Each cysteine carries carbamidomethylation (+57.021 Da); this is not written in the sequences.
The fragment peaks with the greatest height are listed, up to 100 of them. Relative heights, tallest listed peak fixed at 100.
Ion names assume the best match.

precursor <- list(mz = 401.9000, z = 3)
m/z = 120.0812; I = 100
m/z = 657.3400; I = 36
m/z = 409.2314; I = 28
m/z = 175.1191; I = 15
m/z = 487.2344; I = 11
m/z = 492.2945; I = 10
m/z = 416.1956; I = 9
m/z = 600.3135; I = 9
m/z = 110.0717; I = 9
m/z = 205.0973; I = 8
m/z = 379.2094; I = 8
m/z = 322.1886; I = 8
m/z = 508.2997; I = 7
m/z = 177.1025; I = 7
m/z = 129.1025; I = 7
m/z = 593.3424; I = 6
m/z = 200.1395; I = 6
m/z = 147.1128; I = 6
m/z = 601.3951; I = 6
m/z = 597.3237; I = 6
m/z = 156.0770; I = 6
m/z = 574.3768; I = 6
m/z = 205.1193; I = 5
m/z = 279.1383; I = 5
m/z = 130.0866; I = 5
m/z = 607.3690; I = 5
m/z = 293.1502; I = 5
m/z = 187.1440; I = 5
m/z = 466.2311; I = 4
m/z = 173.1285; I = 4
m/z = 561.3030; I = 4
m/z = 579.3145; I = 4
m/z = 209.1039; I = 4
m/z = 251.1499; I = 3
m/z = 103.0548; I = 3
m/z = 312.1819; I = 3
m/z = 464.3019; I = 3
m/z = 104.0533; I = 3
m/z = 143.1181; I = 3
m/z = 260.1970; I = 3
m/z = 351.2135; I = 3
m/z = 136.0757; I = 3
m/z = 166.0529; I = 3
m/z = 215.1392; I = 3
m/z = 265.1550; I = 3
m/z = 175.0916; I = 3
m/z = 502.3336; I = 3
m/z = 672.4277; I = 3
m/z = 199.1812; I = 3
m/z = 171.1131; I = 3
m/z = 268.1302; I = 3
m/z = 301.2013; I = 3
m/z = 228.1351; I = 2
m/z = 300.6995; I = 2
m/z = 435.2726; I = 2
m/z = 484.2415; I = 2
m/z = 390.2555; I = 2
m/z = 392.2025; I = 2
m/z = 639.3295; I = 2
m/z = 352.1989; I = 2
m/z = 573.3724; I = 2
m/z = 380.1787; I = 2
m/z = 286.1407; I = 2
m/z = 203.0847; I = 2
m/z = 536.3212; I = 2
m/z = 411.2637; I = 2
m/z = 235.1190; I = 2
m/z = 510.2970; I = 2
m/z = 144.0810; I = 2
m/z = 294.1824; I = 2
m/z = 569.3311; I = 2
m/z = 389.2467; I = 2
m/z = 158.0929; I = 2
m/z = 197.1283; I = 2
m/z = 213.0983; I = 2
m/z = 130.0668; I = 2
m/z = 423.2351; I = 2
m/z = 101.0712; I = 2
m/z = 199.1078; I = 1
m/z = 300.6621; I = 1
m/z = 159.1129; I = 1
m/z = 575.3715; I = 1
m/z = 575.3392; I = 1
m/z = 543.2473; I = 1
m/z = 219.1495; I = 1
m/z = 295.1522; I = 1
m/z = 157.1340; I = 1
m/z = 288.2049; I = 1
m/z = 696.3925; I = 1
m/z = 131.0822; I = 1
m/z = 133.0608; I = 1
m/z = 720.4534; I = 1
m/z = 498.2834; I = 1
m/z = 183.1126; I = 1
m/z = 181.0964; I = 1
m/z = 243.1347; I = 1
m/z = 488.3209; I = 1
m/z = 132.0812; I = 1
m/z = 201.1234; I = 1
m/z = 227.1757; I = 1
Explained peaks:
y3	409.2314
y1	175.1191
immonium H	110.0717
y4	508.2997
b6	597.3237
y3^2+	205.1193
y5	607.3690
b5-H2O	466.2311
b6-H2O	579.3145
y2	312.1819
b3-H2O	268.1302
b5	484.2415
y3-NH3	392.2025
b3	286.1407
int(PTLV)	411.2637
a6	569.3311
y1-NH3	158.0929
y2-NH3	295.1522
b7	696.3925
y6	720.4534
First choice: PSTPTLVVPHR
Conf.: 99%
Precursor mass error: +0.8 ppm
Cleavages seen: 7 of 10
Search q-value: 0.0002
Measured neutral mass: 1202.678 Da

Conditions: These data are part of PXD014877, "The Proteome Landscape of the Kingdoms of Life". Recorded for this sample: organism: Gallus gallus; fraction: high-pH fraction 7. Proteolytic enzyme: trypsin. Spectra were recorded on Q Exactive using HCD fragmentation.